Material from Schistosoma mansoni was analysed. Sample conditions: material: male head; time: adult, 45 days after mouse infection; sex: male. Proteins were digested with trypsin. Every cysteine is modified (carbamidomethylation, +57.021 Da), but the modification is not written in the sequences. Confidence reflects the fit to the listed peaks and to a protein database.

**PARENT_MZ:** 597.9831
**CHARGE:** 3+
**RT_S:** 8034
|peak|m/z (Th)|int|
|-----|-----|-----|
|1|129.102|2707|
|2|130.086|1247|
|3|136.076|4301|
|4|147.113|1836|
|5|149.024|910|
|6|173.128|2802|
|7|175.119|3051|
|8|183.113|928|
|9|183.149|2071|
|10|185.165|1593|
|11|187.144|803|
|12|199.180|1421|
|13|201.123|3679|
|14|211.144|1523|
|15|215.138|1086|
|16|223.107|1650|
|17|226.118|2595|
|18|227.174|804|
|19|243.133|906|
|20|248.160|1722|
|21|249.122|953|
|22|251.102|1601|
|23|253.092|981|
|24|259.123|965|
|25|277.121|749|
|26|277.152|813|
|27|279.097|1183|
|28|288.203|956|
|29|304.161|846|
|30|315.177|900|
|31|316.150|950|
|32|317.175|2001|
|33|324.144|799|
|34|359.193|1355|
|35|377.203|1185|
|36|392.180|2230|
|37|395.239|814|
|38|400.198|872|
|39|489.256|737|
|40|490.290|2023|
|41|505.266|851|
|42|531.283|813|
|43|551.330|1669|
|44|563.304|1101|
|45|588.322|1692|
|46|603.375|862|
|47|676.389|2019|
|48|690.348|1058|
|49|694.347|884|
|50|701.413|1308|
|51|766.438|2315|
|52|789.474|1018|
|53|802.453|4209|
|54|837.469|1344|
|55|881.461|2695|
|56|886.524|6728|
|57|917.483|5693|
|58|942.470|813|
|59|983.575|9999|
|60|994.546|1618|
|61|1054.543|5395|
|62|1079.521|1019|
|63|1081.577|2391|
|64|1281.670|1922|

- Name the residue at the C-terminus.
  Arginine (R)

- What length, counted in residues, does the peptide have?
  14 residues long.

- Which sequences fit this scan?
  PQWVNLHDTLVQWR
Confidence: 99%

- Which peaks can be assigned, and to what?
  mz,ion
175.119,y1
489.256,y3
588.322,y4
701.413,y5
802.453,y6
917.483,y7
1054.543,y8
1281.670,y10
226.118,b2
400.198,int. WVN

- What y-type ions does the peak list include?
  y1, y3, y4, y5, y6, y7, y8 and y10.

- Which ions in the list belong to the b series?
  b2.

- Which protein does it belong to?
  Eukaryotic translation initiation factor 3 subunit M (A0A5K4F9L7), residues 352 to 365.

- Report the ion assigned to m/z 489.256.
  m/z 489.256: y3, the last 3 residues (QWR), charge 1+.